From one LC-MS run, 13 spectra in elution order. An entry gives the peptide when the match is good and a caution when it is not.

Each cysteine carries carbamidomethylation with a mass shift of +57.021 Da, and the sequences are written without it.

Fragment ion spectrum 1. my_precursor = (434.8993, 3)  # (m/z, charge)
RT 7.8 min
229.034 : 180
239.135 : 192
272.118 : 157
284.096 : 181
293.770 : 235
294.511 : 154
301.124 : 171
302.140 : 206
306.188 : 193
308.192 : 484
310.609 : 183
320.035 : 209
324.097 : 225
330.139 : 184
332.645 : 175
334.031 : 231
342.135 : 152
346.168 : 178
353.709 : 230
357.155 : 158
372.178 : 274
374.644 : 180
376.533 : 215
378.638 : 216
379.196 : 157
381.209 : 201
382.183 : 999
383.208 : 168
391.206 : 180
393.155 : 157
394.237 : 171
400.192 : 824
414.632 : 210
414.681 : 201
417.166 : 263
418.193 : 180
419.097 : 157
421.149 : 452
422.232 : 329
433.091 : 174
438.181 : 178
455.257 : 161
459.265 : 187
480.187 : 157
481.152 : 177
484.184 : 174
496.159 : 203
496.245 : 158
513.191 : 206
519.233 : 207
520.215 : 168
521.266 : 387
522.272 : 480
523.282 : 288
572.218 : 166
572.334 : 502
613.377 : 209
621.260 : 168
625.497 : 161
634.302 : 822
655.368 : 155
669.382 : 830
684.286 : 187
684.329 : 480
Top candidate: HYVPHPPINTK (low)
Measured neutral mass: 1301.676 Da
Peak identities:
301.124 → b2
308.192 → int. PPI
382.183 → b3-18
400.192 → b3
422.232 → int. PPIN
523.282 → int. PPINT
572.334 → y5
634.302 → b5
669.382 → y6

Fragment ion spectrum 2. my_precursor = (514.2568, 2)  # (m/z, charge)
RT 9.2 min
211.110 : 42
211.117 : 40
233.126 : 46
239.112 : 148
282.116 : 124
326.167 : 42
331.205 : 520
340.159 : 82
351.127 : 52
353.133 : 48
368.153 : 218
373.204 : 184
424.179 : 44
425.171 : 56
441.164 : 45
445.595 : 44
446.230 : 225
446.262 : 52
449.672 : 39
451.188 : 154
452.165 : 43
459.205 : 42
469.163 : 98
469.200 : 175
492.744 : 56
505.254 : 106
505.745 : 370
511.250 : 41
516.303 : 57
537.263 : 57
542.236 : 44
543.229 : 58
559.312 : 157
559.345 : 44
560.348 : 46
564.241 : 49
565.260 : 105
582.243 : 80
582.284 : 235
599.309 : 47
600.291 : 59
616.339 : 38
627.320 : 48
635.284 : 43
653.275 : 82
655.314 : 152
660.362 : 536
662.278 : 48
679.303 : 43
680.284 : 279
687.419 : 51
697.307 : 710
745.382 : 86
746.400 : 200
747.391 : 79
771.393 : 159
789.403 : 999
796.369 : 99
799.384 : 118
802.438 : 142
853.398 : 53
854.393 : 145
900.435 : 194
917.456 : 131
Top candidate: no confident match
Measured neutral mass: 1026.499 Da

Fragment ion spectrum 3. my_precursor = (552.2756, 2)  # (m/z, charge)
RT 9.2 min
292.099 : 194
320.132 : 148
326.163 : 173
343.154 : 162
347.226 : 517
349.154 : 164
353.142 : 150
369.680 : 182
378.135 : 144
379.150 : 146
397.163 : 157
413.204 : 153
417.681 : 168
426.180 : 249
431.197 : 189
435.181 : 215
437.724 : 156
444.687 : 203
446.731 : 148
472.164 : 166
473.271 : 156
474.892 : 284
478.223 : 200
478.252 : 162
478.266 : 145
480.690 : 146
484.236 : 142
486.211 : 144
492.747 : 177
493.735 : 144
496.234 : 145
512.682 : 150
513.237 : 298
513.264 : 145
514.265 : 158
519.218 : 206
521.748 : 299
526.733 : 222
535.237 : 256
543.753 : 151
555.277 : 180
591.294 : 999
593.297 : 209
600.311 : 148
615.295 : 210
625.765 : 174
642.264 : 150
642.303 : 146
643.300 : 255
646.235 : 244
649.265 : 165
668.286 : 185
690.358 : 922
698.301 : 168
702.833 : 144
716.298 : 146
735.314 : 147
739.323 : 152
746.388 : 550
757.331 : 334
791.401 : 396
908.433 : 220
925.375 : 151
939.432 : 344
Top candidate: T(-h2o)QTTVEDLSK (low) or TQT(-h2o)TVEDLSK (very low)
The site of the modification is ambiguous.
Measured neutral mass: 1102.537 Da
Peak identities for the first candidate:
347.226 → y3
397.163 → b4-17
437.724 → y8-18^2
446.731 → y8^2
496.234 → b5-17
513.264 → b5
591.294 → y5
642.303 → b6
690.358 → y6
739.323 → b7-18
757.331 → b7
791.401 → y7
939.432 → b9-18

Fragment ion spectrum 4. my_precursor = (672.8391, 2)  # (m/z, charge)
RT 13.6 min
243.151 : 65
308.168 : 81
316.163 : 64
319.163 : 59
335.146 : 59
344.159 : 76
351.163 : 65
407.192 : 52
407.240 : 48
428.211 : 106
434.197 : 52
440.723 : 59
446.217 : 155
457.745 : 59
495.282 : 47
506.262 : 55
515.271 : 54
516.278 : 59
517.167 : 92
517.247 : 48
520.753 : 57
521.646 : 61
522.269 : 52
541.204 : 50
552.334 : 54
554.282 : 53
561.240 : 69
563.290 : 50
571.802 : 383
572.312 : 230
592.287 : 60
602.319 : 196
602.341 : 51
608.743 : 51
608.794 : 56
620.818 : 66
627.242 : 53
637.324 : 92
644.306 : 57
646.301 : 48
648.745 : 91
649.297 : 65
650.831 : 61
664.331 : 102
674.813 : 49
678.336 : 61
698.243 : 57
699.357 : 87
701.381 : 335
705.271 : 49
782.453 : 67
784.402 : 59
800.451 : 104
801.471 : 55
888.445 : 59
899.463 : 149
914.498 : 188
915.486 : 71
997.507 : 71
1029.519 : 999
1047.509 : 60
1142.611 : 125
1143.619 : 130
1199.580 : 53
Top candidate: AMLN(deam)NVVRPSDK (high)
Modified residues: deamidation on N4 | Explained intensity: 55% | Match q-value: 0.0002 | Measured neutral mass: 1343.664 Da
Peak identities:
316.163 → b3
428.211 → y4-18
446.217 → y4
457.745 → y8^2
506.262 → y9-18^2
515.271 → y9^2
563.290 → y10-17^2
571.802 → y10^2
602.319 → y5
637.324 → y11^2
644.306 → b6
664.331 → precursor-17^2
701.381 → y6
782.453 → y7-18
800.451 → y7
899.463 → b8
914.498 → y8
1029.519 → y9
1142.611 → y10
1143.619 → y10+i

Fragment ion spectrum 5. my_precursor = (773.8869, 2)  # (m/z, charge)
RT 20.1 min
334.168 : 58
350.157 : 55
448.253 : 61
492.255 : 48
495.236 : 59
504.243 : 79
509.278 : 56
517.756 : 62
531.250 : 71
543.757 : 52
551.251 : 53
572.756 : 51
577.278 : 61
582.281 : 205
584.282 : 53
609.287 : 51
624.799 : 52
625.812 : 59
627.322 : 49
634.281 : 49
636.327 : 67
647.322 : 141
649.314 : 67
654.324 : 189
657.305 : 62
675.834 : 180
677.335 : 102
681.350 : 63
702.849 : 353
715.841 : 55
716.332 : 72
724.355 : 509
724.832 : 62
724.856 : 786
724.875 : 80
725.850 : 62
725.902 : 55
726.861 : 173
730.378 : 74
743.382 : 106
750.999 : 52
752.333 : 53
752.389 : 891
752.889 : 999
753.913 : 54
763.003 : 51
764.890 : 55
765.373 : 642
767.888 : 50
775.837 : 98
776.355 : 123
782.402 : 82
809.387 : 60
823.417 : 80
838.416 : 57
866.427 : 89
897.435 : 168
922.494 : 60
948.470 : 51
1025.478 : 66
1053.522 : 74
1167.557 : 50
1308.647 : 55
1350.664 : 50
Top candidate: VPGPK(carb)QDTVSNFSK (medium)
Measured neutral mass: 1545.759 Da
Peak identities:
504.243 → y9-18^2
517.756 → b10-18^2
582.281 → y5
647.322 → y11^2
675.834 → y12^2
681.350 → y6
715.841 → y13-17^2
724.355 → y13^2
724.856 → y13^2+i
764.890 → precursor-18^2
765.373 → precursor-17^2
782.402 → y7
866.427 → b8
897.435 → y8
948.470 → b9-17
1025.478 → y9
1350.664 → y12

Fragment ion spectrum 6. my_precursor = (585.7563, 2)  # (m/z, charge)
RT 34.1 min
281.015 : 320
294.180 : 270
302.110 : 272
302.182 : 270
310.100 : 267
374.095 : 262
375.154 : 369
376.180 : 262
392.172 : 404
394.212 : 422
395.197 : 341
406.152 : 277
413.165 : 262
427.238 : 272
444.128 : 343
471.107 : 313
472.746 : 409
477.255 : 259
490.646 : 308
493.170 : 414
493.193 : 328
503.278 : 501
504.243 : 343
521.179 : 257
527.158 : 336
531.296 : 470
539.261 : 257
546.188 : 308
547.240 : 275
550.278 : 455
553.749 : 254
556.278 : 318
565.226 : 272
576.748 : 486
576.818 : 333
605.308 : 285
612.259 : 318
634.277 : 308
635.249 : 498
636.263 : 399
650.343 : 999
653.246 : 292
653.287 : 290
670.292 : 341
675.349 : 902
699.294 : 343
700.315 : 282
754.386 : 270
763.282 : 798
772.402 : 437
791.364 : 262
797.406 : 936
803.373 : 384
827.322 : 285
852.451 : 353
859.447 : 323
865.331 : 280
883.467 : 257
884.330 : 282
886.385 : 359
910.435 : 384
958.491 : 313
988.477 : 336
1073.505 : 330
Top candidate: unknown
Measured neutral mass: 1169.498 Da

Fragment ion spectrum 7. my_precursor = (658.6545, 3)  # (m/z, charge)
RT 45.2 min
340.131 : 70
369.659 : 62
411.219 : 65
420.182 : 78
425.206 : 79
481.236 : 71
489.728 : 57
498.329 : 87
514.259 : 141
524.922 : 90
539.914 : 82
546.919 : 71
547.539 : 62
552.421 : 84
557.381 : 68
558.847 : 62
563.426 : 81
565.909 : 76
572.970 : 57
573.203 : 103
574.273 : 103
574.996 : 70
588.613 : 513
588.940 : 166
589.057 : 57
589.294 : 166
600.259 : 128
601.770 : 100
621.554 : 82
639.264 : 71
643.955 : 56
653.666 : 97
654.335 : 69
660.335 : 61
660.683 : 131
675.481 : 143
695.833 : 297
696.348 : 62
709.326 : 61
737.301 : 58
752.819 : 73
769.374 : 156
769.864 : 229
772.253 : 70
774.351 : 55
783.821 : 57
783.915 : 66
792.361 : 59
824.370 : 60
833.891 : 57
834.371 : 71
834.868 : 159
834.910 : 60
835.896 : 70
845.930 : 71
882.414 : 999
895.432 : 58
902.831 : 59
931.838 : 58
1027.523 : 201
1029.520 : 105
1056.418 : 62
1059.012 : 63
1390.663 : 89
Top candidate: PLPEFPEHPFQEEHLK (fairly high)
Modified residues: none | Explained intensity: 38% | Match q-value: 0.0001 | Measured neutral mass: 1972.942 Da | Cleavage: one end was not made by the enzyme
Peak identities:
514.259 → y8^2
574.273 → y9-17^2
588.613 → y14^3
600.259 → int. PEFPE
695.833 → y11^2
769.374 → y12^2
833.891 → y13^2
882.414 → y14^2
1027.523 → y8
1390.663 → y11

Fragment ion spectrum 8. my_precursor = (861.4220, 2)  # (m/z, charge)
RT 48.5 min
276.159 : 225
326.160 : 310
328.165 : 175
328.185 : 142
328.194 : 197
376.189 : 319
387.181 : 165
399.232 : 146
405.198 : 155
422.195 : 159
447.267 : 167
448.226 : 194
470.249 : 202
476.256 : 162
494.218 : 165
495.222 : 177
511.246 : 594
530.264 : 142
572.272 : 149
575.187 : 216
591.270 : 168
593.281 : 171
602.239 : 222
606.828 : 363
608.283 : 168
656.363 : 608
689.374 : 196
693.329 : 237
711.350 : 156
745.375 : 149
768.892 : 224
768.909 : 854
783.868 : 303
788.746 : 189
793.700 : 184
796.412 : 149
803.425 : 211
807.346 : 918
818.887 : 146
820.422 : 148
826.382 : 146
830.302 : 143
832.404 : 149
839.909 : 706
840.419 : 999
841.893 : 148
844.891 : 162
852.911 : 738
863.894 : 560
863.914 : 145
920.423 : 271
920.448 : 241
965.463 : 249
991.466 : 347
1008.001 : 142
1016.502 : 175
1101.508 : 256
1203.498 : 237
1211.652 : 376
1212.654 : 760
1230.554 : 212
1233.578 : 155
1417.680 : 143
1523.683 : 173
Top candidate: VGK(carb)FQQAIDTWEEK (fairly high)
Modified residues: carbamylation on K3 | Explained intensity: 21% | Measured neutral mass: 1720.829 Da
Peak identities:
276.159 → y2
328.194 → b3
387.181 → y3-18
405.198 → y3
591.270 → y4
807.346 → y6
852.911 → precursor-17^2
920.448 → y7
991.466 → y8
1101.508 → y9-18
1230.554 → y10-17

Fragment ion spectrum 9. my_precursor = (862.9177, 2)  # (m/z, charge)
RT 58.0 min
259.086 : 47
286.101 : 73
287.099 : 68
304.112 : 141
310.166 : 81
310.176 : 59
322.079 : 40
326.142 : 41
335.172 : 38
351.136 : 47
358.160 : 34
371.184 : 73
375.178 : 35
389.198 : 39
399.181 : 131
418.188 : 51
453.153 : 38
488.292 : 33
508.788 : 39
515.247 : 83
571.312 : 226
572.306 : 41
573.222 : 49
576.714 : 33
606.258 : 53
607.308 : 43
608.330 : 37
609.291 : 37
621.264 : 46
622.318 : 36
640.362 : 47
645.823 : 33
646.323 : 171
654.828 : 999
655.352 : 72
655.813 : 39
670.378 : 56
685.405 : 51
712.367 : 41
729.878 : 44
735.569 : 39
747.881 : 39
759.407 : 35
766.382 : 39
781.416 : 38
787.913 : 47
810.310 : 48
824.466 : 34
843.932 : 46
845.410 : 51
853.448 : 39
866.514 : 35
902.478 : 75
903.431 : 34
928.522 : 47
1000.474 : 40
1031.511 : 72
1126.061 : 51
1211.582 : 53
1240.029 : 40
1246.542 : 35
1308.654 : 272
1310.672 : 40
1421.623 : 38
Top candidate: no reliable match
Measured neutral mass: 1723.821 Da

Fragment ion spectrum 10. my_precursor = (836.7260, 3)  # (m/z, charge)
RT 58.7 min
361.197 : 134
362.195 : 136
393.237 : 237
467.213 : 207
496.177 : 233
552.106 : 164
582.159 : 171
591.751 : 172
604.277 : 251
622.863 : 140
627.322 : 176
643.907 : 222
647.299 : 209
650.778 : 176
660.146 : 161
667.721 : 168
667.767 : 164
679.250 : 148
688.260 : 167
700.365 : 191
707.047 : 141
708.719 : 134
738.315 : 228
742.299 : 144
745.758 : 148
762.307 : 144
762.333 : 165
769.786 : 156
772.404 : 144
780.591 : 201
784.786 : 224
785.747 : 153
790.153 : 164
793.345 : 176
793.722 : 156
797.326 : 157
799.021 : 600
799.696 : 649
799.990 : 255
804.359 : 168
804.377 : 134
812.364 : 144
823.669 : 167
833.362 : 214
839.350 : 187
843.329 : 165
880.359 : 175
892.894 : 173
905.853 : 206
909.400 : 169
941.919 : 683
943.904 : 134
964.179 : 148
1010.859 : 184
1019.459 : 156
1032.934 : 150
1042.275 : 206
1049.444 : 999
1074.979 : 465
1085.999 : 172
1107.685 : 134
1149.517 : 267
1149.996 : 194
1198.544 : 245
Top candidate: IPSITDPNFINNCLD(-h2o)AHNEWR (low)
Measured neutral mass: 2507.156 Da
Peak identities:
361.197 → y2
591.751 → y9^2
604.277 → y4
627.322 → b6
762.333 → y12^2
799.021 → y20^3
812.364 → y6
892.894 → y14^2
909.400 → y7
1049.444 → y17^2
1149.517 → y19^2

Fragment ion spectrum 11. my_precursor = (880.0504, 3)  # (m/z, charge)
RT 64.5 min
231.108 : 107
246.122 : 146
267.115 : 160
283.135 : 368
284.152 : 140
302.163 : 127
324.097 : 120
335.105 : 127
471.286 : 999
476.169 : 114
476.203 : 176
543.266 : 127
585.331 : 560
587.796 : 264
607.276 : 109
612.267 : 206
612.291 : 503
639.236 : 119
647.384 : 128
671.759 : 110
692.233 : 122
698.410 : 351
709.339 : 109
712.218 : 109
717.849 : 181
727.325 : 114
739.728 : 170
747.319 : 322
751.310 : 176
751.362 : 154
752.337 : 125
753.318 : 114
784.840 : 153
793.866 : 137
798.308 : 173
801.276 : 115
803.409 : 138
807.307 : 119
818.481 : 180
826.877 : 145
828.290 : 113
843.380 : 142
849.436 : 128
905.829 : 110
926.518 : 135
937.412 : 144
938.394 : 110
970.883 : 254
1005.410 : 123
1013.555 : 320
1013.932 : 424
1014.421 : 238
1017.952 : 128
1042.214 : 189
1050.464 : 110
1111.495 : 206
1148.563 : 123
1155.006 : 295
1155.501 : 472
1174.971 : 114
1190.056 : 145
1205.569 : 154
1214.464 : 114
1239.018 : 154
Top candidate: N(deam)LTPNAPNMCGMYCSDLLNPNLK (low) or NLTPN(deam)APNMCGMYCSDLLNPNLK (very low)
The site of the modification is ambiguous.
Measured neutral mass: 2637.129 Da
Peak identities for the first candidate:
283.135 → int. PNA
471.286 → y4
585.331 → y5
612.291 → b6
698.410 → y6
709.339 → b7
926.518 → y8
1013.555 → y9
1013.932 → y17^2
1155.006 → y20^2
1155.501 → y20^2+i

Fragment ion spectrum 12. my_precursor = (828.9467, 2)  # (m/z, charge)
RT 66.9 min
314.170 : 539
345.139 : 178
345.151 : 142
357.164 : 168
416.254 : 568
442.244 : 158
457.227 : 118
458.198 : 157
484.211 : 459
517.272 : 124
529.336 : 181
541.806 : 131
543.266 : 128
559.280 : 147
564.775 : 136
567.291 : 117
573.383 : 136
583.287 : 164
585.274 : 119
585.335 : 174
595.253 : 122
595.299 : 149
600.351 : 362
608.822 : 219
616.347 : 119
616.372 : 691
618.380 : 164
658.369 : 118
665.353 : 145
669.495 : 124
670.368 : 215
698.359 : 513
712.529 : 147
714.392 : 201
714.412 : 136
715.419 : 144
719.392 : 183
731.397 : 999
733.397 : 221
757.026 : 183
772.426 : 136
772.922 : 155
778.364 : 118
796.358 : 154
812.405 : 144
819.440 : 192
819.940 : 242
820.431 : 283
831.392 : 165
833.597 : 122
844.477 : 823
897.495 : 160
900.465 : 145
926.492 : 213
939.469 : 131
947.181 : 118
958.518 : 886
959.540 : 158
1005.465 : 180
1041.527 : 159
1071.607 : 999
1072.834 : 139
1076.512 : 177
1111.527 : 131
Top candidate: ADLDK(carb)LNIDSIIQR (low) or (carb)-ADLDKLNIDSIIQR (very low) or (carb)-ADIDKLNIDSIIQR (very low)
Measured neutral mass: 1655.879 Da
Peak identities for the first candidate:
416.254 → y3
529.336 → y4
564.775 → b10^2
616.372 → y5
670.368 → y11-18^2
731.397 → y6
819.940 → precursor-18^2
820.431 → precursor-17^2
844.477 → y7
926.492 → b8
958.518 → y8
1041.527 → b9
1071.607 → y9
1111.527 → b10-17

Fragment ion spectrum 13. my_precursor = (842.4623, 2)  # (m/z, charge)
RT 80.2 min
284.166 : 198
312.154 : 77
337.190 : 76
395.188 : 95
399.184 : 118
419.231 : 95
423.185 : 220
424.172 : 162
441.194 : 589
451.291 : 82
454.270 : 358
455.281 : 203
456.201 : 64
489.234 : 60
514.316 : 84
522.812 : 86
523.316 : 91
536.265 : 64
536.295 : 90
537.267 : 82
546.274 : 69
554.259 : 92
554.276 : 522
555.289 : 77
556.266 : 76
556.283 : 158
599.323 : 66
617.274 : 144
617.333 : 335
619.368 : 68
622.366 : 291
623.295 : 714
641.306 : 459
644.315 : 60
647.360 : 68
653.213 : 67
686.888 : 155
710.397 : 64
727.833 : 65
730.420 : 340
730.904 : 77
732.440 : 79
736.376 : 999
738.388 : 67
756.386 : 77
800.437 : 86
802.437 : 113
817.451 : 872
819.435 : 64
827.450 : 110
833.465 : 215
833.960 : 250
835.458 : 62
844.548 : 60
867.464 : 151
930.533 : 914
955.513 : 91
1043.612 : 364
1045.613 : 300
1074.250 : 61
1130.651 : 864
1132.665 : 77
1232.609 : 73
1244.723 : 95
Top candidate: (pyro)-ELSELSLLSLYGIHK (medium)
Measured neutral mass: 1682.910 Da
Peak identities:
284.166 → y2
312.154 → b3
423.185 → b4-18
441.194 → b4
454.270 → y4
536.265 → b5-18
554.276 → b5
617.333 → y5
622.366 → y11^2
623.295 → b6-18
641.306 → b6
686.888 → y12^2
730.420 → y6
736.376 → b7-18
817.451 → y7
833.465 → precursor-18^2
833.960 → precursor-18^2+i
867.464 → b8
930.533 → y8
1043.612 → y9
1130.651 → y10

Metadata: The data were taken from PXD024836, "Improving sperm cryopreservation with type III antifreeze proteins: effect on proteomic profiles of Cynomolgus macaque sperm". Sample details: organism: Macaca fascicularis; material: sperm. Cleaved with trypsin. Run on timsTOF Pro.